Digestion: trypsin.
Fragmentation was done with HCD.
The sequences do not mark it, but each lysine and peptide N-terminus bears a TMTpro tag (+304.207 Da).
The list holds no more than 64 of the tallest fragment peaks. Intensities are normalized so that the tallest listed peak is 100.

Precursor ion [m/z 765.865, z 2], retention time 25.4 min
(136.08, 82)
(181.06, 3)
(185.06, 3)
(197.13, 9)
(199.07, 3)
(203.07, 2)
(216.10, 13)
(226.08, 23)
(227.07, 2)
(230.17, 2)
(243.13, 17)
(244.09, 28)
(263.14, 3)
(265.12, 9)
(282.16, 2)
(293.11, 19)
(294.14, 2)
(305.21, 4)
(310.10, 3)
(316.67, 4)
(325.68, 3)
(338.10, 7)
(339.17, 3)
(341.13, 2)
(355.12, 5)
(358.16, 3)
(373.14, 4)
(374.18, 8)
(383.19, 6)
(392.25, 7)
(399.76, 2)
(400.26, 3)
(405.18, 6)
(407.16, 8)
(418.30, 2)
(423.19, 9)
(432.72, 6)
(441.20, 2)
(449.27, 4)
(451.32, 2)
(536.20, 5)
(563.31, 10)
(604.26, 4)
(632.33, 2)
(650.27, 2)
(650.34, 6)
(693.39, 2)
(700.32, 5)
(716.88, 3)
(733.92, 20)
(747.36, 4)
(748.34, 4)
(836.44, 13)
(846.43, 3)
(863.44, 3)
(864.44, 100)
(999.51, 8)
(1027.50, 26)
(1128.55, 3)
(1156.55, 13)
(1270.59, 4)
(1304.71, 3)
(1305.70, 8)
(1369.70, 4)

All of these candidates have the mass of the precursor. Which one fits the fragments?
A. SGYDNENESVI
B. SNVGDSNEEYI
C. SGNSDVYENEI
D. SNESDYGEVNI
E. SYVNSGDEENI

Answer: C
Matched b and y ions per candidate: 2 for A, 2 for B, 8 for C, 1 for D and 3 for E.

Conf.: 99%
Marked peaks: 136.08 Imm-Y, 185.06 internal SD-H2O, 203.07 internal SD, 216.10 internal EN-CO, 226.08 internal EN-H2O, 243.13 y2-H2O, 244.09 internal EN, 263.14 internal VY, 265.12 internal YE-CO, 293.11 internal YE, 305.21 tag ion, 355.12 internal ENE-H2O, 358.16 y3-NH3, 373.14 internal ENE, 392.25 b1, 407.16 internal YEN, 449.27 b2, 536.20 internal YENE, 563.31 b3, 632.33 b4-H2O, 650.27 y5-NH3, 650.34 b4, 747.36 b5-H2O, 748.34 b5-NH3, 836.44 a6, 846.43 b6-H2O, 864.44 b6, 999.51 a7, 1027.50 b7, 1128.55 a8, 1156.55 b8, 1270.59 b9